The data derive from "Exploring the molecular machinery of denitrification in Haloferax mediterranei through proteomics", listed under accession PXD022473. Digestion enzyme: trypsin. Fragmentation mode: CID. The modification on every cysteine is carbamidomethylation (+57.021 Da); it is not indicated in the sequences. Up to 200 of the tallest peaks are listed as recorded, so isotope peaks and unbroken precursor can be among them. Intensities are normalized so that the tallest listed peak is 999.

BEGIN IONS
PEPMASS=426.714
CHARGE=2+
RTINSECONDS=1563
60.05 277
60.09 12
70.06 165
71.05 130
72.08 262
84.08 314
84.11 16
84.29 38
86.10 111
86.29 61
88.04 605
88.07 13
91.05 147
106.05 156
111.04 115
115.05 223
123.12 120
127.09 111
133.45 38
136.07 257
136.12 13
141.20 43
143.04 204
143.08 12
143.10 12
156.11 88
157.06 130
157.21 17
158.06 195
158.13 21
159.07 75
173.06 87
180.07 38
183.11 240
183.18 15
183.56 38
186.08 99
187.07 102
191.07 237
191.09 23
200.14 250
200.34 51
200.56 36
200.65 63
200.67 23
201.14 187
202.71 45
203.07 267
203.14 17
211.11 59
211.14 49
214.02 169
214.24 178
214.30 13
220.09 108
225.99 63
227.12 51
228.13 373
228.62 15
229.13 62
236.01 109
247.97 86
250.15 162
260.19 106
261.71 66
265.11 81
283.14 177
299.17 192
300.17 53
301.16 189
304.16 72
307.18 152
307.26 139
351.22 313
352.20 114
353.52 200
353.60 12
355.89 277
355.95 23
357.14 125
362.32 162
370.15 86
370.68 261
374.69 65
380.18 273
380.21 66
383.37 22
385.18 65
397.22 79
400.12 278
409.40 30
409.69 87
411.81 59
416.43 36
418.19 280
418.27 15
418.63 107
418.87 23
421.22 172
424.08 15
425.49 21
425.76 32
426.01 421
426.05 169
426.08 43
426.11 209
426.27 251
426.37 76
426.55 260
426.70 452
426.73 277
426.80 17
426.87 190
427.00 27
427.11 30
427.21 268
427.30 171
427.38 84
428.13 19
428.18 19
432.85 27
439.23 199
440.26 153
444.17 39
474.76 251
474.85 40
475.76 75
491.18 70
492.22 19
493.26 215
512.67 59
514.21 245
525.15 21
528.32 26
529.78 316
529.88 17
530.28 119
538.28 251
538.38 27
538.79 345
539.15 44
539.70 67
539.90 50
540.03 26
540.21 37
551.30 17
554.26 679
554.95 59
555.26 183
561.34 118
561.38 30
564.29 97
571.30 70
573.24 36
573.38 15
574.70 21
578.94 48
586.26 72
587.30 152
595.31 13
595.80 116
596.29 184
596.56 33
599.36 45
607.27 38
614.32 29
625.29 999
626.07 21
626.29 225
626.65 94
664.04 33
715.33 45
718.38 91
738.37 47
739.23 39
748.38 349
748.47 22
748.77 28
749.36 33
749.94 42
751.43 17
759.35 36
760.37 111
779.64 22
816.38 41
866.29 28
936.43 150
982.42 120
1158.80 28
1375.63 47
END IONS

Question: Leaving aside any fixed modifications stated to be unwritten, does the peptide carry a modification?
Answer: Negative.

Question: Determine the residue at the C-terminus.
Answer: Arginine [R].

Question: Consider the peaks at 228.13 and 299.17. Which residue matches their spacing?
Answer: The spacing comes out at 71.04. That corresponds to alanine (A), residue mass 71.04.

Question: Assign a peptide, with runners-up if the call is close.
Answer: NLADYTR
Reliability: 98%

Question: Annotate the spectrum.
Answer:
625.29	y5+
554.26	y4+
88.04	imm D
228.13	b2+
136.07	imm Y
200.14	a2+
626.29	y5+ isotope
439.23	y3+
299.17	b3+
555.26	y4+ isotope
421.22	y3-H2O+
86.10	imm L/I
211.11	b2-NH3+
300.17	b3+ isotope
738.37	y6+
607.27	y5-H2O+

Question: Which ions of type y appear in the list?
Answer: y3, y4, y5 and y6.